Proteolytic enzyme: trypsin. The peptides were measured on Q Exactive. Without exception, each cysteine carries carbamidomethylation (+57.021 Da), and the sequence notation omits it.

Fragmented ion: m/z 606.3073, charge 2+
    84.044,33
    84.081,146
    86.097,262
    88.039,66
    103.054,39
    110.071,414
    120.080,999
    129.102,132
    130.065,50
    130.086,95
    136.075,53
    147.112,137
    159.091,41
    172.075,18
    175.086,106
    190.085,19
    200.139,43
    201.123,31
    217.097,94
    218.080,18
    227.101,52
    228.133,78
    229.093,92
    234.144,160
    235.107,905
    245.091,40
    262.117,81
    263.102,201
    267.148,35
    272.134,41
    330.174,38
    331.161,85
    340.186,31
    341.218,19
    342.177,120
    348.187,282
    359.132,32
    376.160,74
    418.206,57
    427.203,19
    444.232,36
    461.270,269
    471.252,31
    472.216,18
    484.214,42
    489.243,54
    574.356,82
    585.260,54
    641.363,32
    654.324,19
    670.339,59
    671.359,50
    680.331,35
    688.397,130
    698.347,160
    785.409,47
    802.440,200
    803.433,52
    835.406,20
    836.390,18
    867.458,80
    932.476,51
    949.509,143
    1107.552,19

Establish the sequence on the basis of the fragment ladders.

The neutral mass is 1210.600 Da for the 2+ precursor at m/z 606.3073.

y series from the C-terminal end, starting value H2O + H+ (19.018):
y1 147.112: +128.094 = K
y2 234.144: +87.032 = S
y3 348.187: +114.043 = N
y4 461.270: +113.083 = L/I
y5 574.356: +113.086 = L/I
y6 688.397: +114.041 = N
y7 802.440: +114.043 = N
y8 949.509: +147.069 = F
Difference between MH+ and the last y ion: 262.10 = a gap (could be D + F, or M + M, in either order)

Combined: [262.10 Da]FNNLLNSK. These steps give only the mass of each gap. Any L could be I.

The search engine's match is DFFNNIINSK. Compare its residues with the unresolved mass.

- DF: calculated 262.095, observed 262.10
The whole peptide comes to 1210.598 Da, against 1210.600 measured.

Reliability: 99%
Assigned peaks: {"imm K-NH3": 84.08, "imm L/I": 86.10, "a1": 88.04, "imm F": 120.08, "y1-H2O": 129.10, "y1-NH3": 130.09, "y1": 147.11, "NI-CO internal": 200.14, "NI internal": 228.13, "NN internal": 229.09, "y2": 234.14, "a2": 235.11, "b2-H2O": 245.09, "FN internal": 262.12, "b2": 263.10, "y3-H2O": 330.17, "y3-NH3": 331.16, "NII internal": 341.22, "NNI internal": 342.18, "y3": 348.19, "FNN internal": 376.16, "y4": 461.27, "FNNI internal": 489.24, "y5": 574.36, "y6": 688.40, "y7-NH3": 785.41, "y7": 802.44, "y8-NH3": 932.48, "y8": 949.51}
Likely interfering peptide: RDPDTIHLPELSFFK (3+, m/z 605.65): b2 272.13, b4 484.21, b5 585.26, y5 641.36, b6 698.35, b7 835.41, y7 867.46